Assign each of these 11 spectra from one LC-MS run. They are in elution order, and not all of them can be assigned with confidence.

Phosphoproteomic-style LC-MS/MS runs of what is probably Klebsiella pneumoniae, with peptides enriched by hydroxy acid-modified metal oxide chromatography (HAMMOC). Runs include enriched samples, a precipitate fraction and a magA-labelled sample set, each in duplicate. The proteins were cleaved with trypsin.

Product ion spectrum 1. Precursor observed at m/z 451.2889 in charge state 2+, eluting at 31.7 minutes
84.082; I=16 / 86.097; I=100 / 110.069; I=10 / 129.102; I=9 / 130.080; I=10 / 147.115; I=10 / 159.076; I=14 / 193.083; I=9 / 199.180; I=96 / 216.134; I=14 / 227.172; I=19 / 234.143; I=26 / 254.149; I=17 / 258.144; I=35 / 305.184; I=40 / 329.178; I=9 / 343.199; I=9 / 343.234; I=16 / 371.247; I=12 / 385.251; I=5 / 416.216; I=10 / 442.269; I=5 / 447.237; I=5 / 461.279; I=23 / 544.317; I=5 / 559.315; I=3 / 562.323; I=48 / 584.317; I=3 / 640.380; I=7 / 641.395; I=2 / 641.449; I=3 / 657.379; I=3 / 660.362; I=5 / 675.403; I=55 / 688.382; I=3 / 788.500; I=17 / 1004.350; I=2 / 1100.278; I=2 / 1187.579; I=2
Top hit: ILITGVASK
Match confidence: very strong, 99%
Bond coverage: 7 of 8 | Order not shown by the fragments: G5-V6
Peak assignments: 84.082: immonium K-NH3, 86.097: immonium L/I, 129.102: y1-H2O, 147.115: y1, 159.076: int TG, 199.180: a2, 216.134: y2-H2O, 227.172: b2, 234.143: y2, 258.144: int TGV, 305.184: y3, 385.251: int LITG, 442.269: precursor-H2O 2+, 461.279: y5, 544.317: y6-H2O, 562.323: y6, 657.379: y7-H2O, 675.403: y7, 788.500: y8

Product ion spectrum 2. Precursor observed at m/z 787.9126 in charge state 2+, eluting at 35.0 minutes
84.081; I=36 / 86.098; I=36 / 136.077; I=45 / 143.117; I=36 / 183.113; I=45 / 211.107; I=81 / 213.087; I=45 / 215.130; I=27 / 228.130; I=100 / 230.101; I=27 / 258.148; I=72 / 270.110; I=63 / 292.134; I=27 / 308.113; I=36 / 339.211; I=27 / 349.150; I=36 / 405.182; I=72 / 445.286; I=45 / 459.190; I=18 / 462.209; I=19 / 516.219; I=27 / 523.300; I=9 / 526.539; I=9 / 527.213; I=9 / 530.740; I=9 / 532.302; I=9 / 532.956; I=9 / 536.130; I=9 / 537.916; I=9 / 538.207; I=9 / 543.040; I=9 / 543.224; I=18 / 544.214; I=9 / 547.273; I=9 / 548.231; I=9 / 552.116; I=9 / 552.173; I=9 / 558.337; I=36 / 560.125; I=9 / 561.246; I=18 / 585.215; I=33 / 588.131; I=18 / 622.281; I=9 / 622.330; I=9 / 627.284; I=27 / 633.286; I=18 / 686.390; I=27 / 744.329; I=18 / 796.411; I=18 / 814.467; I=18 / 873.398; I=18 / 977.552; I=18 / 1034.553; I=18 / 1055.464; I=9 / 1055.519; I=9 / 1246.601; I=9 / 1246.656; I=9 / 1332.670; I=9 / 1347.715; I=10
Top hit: LNTPDGYQQLAVQK
Match confidence: strong, 90%
Bond coverage: 6 of 13 | Order not shown by the fragments: L1-N2, P4-D5, Q8-L10, A11-K14
Peak assignments: 84.081: immonium K-NH3, 86.098: immonium L/I, 136.077: immonium Y, 211.107: b2-NH3, 228.130: b2, 258.148: y2-NH3, 270.110: int PDG, 349.150: int GYQ, 445.286: y4, 744.329: b7-NH3, 814.467: y7, 977.552: y8, 1034.553: y9, 1246.656: y11, 1347.715: y12

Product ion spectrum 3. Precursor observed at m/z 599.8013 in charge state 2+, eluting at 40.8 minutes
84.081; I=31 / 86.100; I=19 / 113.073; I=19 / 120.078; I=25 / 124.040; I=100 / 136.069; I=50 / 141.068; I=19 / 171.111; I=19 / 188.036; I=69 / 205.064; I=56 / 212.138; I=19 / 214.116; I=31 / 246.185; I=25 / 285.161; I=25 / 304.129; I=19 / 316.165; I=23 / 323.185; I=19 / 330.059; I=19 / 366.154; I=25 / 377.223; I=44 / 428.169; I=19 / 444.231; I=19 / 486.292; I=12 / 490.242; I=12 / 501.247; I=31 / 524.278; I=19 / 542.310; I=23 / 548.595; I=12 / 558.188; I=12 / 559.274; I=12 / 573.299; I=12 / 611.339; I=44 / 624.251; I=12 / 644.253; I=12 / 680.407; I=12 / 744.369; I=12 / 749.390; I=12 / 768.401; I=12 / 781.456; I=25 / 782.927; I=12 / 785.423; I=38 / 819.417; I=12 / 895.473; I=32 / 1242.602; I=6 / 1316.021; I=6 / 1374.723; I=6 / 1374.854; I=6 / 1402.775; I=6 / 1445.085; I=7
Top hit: GM[+15.9949]VNAVSFMVK
Match confidence: very strong, 99%
Bond coverage: 7 of 10 | Order not shown by the fragments: G1-M2, A5-V6, V10-K11
Peak assignments: 84.081: immonium K-NH3, 120.078: immonium F, 141.068: b2-CH4SO, 205.064: b2, 246.185: y2, 285.161: int VNA, 304.129: b3, 366.154: int SFM, 377.223: y3, 524.278: y4, 611.339: y5, 781.456: y7, 895.473: y8

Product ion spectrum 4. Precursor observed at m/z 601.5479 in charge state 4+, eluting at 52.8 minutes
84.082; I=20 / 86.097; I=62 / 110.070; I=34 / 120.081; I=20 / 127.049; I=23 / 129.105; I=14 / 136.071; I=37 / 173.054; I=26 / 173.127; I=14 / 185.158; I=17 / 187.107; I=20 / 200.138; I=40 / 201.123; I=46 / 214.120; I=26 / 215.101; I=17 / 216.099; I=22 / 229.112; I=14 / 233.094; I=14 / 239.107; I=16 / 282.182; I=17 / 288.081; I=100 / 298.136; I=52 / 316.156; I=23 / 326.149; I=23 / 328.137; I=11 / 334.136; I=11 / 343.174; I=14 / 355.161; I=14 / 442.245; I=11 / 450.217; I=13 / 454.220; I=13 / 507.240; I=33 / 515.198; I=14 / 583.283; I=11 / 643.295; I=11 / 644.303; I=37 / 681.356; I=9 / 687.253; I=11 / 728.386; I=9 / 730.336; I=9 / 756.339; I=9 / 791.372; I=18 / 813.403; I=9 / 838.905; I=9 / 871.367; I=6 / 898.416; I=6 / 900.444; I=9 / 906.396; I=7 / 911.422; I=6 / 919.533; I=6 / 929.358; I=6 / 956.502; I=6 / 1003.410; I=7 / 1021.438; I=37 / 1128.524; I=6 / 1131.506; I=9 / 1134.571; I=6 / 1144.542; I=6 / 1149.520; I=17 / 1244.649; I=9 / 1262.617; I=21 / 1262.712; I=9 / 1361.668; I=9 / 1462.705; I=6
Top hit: DGDIVNIDVTVIKDDFHGDTSK
Match confidence: very strong, 99%
Bond coverage: 14 of 21 | Order not shown by the fragments: I4-I7, D8-V9, D19-K22
Peak assignments: 84.082: immonium K-NH3, 86.097: immonium L/I, 110.070: immonium H, 120.081: immonium F, 129.105: y1-H2O, 173.054: b2, 173.127: int VT-CO, 187.107: int DV-CO, 201.123: int VT, 214.120: int VN, 215.101: int DV, 288.081: b3, 450.217: y4, 507.240: y5, 644.303: y6, 681.356: y12 2+, 791.372: y7, 838.905: y15 2+, 906.396: y8, 1003.410: y9-H2O, 1021.438: y9, 1131.506: y10-H2O, 1144.542: y21 2+, 1149.520: y10, 1262.617: y11, 1361.668: y12, 1462.705: y13

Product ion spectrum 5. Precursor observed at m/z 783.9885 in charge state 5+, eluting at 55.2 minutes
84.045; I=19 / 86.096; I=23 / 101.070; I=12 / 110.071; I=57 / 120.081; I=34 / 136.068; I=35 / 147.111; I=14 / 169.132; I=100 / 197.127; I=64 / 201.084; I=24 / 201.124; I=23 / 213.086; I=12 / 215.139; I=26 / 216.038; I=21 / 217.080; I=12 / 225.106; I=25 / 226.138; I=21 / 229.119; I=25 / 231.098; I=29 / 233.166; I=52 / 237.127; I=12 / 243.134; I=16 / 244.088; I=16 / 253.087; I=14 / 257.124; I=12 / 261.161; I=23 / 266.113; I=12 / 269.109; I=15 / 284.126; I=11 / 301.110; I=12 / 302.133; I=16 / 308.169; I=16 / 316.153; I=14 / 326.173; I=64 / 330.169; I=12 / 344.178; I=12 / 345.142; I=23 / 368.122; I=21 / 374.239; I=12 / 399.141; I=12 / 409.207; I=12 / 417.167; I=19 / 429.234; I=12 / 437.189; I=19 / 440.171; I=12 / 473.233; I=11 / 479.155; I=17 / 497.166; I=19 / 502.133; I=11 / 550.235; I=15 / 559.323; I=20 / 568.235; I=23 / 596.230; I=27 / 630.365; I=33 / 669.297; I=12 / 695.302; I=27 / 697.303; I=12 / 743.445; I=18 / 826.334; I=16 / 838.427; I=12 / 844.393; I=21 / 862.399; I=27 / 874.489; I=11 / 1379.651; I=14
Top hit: FLAETDQGPVPVEITEVEDDHVVVDGNHMLAGQNLK
Match confidence: weak, 60%
Other contenders: another sequence or form (weak, 40%)
Peak assignments: 84.045: immonium E-H2O, 86.096: immonium L/I, 101.070: immonium Q, 110.071: immonium H, 120.081: immonium F, 147.111: y1, 233.166: a2, 257.124: int AGQ, 261.161: b2, 284.126: int AET-H2O, 302.133: int AET, 326.173: int PVE, 330.169: int TEV, 344.178: int EIT, 345.142: int TDQ, 368.122: int DDH, 374.239: y3, 417.167: int AETD, 429.234: y8-NH3 2+, 440.171: int GNHM, 473.233: int EITE, 497.166: int EDDH, 559.323: y5, 630.365: y6, 743.445: y7, 844.393: b8-H2O, 862.399: b8, 874.489: y8

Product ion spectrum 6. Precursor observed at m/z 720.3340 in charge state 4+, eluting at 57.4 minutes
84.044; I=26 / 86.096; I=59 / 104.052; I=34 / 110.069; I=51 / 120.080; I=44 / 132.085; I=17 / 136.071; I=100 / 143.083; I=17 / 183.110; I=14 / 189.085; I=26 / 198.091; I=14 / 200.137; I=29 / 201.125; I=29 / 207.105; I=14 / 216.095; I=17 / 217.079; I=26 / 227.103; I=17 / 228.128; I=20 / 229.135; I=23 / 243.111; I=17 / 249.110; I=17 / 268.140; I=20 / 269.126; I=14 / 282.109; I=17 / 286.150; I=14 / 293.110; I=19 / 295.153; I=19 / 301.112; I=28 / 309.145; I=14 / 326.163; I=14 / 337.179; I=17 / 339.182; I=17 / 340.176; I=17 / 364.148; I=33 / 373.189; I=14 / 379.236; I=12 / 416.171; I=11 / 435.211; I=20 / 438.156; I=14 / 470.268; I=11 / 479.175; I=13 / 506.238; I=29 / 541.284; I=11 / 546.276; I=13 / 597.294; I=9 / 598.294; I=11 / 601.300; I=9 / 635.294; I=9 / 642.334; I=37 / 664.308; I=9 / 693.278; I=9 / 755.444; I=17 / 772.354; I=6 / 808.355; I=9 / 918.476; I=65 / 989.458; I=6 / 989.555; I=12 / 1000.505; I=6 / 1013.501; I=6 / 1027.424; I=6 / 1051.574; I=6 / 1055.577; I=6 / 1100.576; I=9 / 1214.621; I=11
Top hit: AAYEAFQSGMSEFDINQAYLTATGHR
Match confidence: strong, 90%
Bond coverage: 9 of 25 | Order not shown by the fragments: Y3-A5, F6-N16, T23-R26
Peak assignments: 84.044: immonium E-H2O, 86.096: immonium L/I, 104.052: immonium M, 110.069: immonium H, 120.080: immonium F, 143.083: b2, 295.153: y2-NH3, 364.148: int AYE, 373.189: y10 3+, 470.268: y4, 479.175: int SEFD, 506.238: b5, 541.284: y5, 635.294: b6-H2O, 642.334: y6, 755.444: y7, 918.476: y8, 989.555: y9, 1100.576: y10-NH3, 1214.621: y11-NH3

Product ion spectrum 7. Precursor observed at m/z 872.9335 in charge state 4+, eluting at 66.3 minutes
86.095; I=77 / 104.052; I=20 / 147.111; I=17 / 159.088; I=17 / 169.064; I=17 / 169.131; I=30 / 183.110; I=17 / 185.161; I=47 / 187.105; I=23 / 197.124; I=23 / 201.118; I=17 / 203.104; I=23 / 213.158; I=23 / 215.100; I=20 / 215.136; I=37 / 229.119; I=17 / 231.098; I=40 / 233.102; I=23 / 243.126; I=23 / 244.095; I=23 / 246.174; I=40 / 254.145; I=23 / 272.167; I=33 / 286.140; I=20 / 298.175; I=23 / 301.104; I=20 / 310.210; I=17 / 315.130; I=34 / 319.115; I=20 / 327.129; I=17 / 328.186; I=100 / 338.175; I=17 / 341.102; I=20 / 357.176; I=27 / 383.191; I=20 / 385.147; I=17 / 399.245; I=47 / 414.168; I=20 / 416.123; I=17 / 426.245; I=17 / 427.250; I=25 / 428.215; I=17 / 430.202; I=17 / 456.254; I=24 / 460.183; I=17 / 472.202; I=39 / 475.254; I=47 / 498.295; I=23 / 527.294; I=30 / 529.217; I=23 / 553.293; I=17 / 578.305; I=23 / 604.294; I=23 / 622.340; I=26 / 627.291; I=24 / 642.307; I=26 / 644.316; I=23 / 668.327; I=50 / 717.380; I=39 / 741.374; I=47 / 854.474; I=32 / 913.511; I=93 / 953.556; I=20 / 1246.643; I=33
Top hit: LVDVAQDLVVTEDDC[+57.0215]GTLEGITMTPVIEGGDVK
Match confidence: strong, 90%
Bond coverage: 14 of 32 | Order not shown by the fragments: L1-V2, Q6-D7, V10-I21, T22-T24, P25-V26, G29-D31
Peak assignments: 86.095: immonium L/I, 104.052: immonium M, 147.111: y1, 185.161: a2, 213.158: b2, 229.119: y5-H2O 2+, 244.095: int EGG, 246.174: y2, 286.140: int DVA, 298.175: int TPV, 310.210: int PVI, 315.130: int AQD, 328.186: b3, 357.176: int QDL, 427.250: b4, 428.215: int AQDL, 475.254: y5, 498.295: b5, 553.293: int PVIEGG, 604.294: y6, 717.380: y7, 741.374: b7, 854.474: b8, 913.511: y9, 953.556: b9, 1246.643: y12

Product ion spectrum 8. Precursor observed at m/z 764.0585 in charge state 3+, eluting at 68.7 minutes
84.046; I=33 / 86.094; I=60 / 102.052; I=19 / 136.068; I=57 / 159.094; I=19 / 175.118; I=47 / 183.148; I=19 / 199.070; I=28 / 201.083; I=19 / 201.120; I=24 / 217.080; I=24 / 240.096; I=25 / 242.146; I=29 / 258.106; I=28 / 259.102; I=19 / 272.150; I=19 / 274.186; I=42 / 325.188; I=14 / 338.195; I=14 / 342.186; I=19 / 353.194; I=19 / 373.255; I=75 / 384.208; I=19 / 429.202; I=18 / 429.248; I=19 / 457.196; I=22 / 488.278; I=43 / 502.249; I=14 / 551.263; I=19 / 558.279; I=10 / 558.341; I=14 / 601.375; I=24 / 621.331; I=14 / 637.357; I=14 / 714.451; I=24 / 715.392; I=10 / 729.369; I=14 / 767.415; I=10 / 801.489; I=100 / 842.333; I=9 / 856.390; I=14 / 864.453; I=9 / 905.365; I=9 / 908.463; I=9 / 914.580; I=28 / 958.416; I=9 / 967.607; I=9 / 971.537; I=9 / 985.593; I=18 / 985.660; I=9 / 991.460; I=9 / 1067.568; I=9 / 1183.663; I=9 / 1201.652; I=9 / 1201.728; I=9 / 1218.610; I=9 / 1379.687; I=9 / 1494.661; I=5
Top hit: EQLQSWDTTSEALSLLDVVR
Match confidence: very strong, 99%
Bond coverage: 11 of 19 | Order not shown by the fragments: E1-Q2, L3-T9, S10-E11
Peak assignments: 84.046: immonium E-H2O, 86.094: immonium L/I, 102.052: a1, 159.094: immonium W, 175.118: y1, 199.070: int DT-H2O, 201.083: int EA, 201.120: int LS, 217.080: int DT, 240.096: b2-H2O, 242.146: int QL, 258.106: b2, 274.186: y2, 373.255: y3, 488.278: y4, 601.375: y5, 714.451: y6, 801.489: y7, 914.580: y8, 967.607: y9-H2O, 985.593: y9, 1183.663: y11-H2O, 1201.652: y11

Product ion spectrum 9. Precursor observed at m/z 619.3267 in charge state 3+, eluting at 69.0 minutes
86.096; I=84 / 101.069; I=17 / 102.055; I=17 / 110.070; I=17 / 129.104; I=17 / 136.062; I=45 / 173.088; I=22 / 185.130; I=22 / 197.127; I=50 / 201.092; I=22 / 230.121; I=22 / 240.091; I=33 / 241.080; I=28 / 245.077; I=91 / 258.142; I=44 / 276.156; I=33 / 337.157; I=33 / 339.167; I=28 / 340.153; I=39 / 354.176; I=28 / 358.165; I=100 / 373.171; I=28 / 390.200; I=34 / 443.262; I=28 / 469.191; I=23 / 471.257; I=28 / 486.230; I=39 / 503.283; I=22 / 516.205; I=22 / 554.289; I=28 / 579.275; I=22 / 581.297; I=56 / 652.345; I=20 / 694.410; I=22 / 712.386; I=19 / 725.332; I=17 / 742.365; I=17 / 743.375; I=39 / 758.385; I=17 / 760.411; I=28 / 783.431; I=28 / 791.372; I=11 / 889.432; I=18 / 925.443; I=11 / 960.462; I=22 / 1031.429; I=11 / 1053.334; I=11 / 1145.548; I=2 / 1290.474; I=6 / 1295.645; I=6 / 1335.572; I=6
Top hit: QLDEIIAIAEQELNEK
Match confidence: very strong, 99%
Bond coverage: 8 of 15 | Order not shown by the fragments: Q1-E4, E10-E12, E15-K16
Peak assignments: 86.096: immonium L/I, 101.069: a1, 102.055: immonium E, 129.104: y1-H2O, 185.130: int IA, 201.092: int AE, 245.077: int DE, 258.142: y2-H2O, 276.156: y2, 339.167: b3-H2O, 340.153: b3-NH3, 358.165: int LDE, 373.171: y3-NH3, 390.200: y3, 469.191: b4-NH3, 486.230: b4, 503.283: y4, 581.297: b5-H2O, 712.386: b6, 742.365: y6-H2O, 743.375: y6-NH3, 783.431: b7, 889.432: y7, 960.462: y8

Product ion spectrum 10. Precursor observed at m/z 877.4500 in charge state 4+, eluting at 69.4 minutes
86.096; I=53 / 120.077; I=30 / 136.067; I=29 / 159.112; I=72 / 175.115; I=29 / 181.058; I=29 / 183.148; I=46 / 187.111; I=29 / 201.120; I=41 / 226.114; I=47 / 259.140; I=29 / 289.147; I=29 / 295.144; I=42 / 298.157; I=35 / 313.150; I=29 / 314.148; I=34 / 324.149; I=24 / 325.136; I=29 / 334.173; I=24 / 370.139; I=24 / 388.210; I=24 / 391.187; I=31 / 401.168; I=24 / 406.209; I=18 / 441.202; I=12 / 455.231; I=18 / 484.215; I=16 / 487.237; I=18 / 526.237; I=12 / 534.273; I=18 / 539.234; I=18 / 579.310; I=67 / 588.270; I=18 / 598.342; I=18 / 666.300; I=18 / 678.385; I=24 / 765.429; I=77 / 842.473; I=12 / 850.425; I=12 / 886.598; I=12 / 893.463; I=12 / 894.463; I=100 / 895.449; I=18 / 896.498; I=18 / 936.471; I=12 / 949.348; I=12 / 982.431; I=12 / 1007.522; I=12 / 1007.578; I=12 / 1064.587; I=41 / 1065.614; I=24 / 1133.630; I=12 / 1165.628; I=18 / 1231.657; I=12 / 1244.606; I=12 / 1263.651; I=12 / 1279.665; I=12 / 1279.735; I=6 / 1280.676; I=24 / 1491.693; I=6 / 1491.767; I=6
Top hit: SVFALTSDPQSPIGGASDGVLDINTGIESVGFVTR
Match confidence: strong, 90%
Bond coverage: 11 of 34 | Order not shown by the fragments: S1-V2, A4-I23, G31-T34
Peak assignments: 86.096: immonium L/I, 159.112: a2, 175.115: y1, 187.111: b2, 259.140: y2-NH3, 295.144: int PQS-H2O, 313.150: int PQS, 334.173: b3, 401.168: int TSDP, 579.310: y5, 678.385: y6, 765.429: y7, 894.463: y8, 1007.578: y9, 1064.587: y10, 1165.628: y11, 1279.665: y12

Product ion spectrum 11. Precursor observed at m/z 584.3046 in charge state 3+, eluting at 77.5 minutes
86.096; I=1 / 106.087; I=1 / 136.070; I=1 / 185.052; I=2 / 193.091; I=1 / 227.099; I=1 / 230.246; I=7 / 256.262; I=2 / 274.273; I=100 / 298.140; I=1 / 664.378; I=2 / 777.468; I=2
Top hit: DDGYLPEALLNYLVR
Match confidence: weak, 60%
Other contenders: another sequence or form (weak, 40%)
Peak assignments: 86.096: immonium L/I, 664.378: y5, 777.468: y6